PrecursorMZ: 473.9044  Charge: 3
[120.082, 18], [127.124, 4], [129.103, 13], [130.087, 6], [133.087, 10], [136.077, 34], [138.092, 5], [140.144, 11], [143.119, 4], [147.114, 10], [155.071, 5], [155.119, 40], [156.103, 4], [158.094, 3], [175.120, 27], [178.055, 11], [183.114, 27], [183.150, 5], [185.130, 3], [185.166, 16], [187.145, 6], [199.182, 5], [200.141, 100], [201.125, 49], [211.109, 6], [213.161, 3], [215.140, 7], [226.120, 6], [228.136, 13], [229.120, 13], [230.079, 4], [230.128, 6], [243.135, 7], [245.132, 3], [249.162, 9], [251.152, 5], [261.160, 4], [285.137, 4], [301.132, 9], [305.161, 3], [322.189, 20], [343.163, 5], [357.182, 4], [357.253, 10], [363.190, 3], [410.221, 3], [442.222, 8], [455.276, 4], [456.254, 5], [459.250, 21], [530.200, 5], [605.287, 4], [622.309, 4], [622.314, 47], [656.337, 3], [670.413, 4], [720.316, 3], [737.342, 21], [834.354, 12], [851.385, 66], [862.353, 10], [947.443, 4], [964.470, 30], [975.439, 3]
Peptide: [Carbamidomethyl]-GLEVINDYHFR (more likely than not, 70%)
Observed mass: 1418.691 Da
Fragment annotation: 200.141 = a2, 851.385 = y6, 201.125 = EV-CO internal, 136.077 = immonium Y, 964.470 = y7, 175.120 = y1, 459.250 = y3, 737.342 = y5, 322.189 = y2, 120.082 = immonium F, 185.166 = VI-CO internal, 228.136 = b2, 229.120 = EV internal, 834.354 = y6-NH3, 301.132 = YH internal, 442.222 = y3-NH3, 243.135 = LE internal, 215.140 = LE-CO internal, 211.109 = EV-H2O internal, 230.128 = y3(2+), 530.200 = NDYH internal, 343.163 = IND internal, 605.287 = y4-NH3, 285.137 = HF internal, 947.443 = y7-NH3, 230.079 = ND internal, 357.182 = b3, 622.309 = y4, 158.094 = y1-NH3, 213.161 = VI internal, 720.316 = y5-NH3, 305.161 = y2-NH3

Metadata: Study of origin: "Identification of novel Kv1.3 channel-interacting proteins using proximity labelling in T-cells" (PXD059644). The sample was obtained from Homo sapiens. Conditions of this sample: strain: Jurkat clone E6-1; material: cells; medium: RPMI-1640 with 10% FBS. The enzyme used for digestion was trypsin. For these measurements the instrument was Q Exactive. The peak lists were processed by MaxQuant, which moves fragments of known charge to their 1+ m/z.